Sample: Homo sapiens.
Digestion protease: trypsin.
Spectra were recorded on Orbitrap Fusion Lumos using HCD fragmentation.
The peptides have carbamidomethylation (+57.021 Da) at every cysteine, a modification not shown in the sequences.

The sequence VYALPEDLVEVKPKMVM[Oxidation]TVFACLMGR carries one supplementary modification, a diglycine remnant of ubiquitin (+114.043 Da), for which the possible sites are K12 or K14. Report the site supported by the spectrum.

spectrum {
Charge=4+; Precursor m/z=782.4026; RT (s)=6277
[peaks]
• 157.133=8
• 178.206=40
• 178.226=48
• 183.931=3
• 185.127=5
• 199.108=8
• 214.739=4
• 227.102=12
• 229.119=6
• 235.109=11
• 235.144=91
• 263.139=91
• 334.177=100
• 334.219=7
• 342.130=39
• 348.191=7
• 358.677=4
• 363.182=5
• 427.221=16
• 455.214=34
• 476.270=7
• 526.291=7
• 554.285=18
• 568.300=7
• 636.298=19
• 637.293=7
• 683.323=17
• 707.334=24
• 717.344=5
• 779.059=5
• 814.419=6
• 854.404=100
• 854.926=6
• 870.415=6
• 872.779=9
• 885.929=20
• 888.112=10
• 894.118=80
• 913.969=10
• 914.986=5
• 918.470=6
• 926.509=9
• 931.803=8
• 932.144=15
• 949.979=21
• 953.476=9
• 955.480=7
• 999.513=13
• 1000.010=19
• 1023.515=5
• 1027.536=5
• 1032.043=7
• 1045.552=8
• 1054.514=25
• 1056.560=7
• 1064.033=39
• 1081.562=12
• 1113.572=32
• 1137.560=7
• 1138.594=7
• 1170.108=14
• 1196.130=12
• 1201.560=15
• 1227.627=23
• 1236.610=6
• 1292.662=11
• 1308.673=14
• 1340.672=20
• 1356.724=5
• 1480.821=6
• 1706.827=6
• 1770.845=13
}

Site: K14. Peptide: VYALPEDLVEVKPK[GG]MVM[Oxidation]TVFACLMGR. K14, not K12, is consistent with y(14) 2+ at 885.929, b(12) at 1356.724 and y(14) at 1770.845.

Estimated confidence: 90%
Matched peaks: int AL-CO 157.133; int AL 185.127; int PE-CO 199.108; int PE 227.102; int DL 229.119; int YA 235.109; a(2) 235.144; b(2) 263.139; b(3) 334.177; int PED 342.130; int YAL 348.191; y(3) 363.182; int LPED 455.214; y(4) 476.270; int PEDLV 554.285; y(5) 636.298; int PEDLVE 683.323; y(6) 707.334; int PK[GG]MVM[Oxidation] 717.344; y(7) 854.404; y(14) 2+ 885.929; y(22) 3+ 894.118; y(23) 3+ 931.803; y(23) 3+ M+1 932.144; y(15) 2+ 949.979; y(8) 953.476; y(24) 3+ 955.480; y(16) 2+ 999.513; y(16) 2+ M+1 1000.010; y(9) 1054.514; y(17) 2+ 1064.033; y(18)-CH4SO 2+ 1081.562; y(18) 2+ 1113.572; y(10)-CH4SO 1137.560; y(19) 2+ 1170.108; y(10) 1201.560; y(20) 2+ 1227.627; y(22)-CH4SO 2+ 1308.673; y(22) 2+ 1340.672; b(12) 1356.724; y(14) 1770.845